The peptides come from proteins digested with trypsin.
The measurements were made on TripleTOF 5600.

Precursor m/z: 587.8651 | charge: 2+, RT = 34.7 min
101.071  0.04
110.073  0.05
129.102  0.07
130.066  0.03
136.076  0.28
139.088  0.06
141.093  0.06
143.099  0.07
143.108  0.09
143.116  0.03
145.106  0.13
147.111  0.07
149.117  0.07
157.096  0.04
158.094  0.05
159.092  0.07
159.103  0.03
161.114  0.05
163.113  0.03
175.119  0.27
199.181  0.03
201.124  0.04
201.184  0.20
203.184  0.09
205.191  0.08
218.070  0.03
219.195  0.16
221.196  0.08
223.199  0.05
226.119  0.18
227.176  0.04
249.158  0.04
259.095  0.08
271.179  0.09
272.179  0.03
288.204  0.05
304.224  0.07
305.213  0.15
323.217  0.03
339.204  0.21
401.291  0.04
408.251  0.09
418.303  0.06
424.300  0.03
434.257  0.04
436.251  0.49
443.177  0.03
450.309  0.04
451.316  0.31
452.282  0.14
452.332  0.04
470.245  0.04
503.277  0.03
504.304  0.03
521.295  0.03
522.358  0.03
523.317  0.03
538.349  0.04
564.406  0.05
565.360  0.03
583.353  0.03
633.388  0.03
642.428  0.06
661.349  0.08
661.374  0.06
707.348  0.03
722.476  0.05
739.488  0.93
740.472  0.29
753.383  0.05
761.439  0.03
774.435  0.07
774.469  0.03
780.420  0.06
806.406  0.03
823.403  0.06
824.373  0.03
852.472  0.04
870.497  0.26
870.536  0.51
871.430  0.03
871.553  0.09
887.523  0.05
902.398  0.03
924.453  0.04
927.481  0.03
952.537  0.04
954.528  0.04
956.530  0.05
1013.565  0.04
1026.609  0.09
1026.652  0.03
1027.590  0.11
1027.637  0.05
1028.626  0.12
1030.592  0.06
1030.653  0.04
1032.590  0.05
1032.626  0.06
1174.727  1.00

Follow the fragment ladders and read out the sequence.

Given a precursor m/z of 587.8651 and a charge of 2+, the neutral mass equals 1173.716 Da.

Starting from water plus a proton (19.018), the y series reads from the C-terminus:
y1 175.119: +156.101 = R
y2 288.204: +113.085 = L/I
y3 401.291: +113.087 = L/I
y5 642.428: +241.137 = possibly L/I + Q
y6 739.488: +97.060 = P
Interval from the last y ion to the full peptide (MH+): 435.23 = M with the terminal +304.21

b series, N-terminal end first, starting from the mass of a proton (1.007):
b1 436.251: +435.244 = M with the terminal +304.21
b3 661.374: +225.123 = possibly P + Q
b5 887.523: +226.149 = possibly L/I + L/I
Beyond the last b ion, up to the whole peptide (MH+, less water): 269.19 = possibly L/I + R

Between the cleavages of b 661.374 and y 642.428, by the precursor mass: 128.07 = Q
Between the cleavages of b 661.374 and y 401.291, by the precursor mass: 113.07 = L/I

The spectrum matches [+304.2054]-MPQLILR, whose calculated mass is 1173.721 Da. These steps cannot tell L from I.

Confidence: 99%
Annotated peaks:
ion	m/z
immonium Q	101.071
y1-NH3	158.094
y1	175.119
y2-NH3	271.179
y2	288.204
whole tag	305.213
internal-PQL	339.204
y3	401.291
a1	408.251
b1	436.251
y5	642.428
b3	661.374
y6	739.488
b4	774.435
b5-NH3	870.497
b5	887.523
parent	1174.727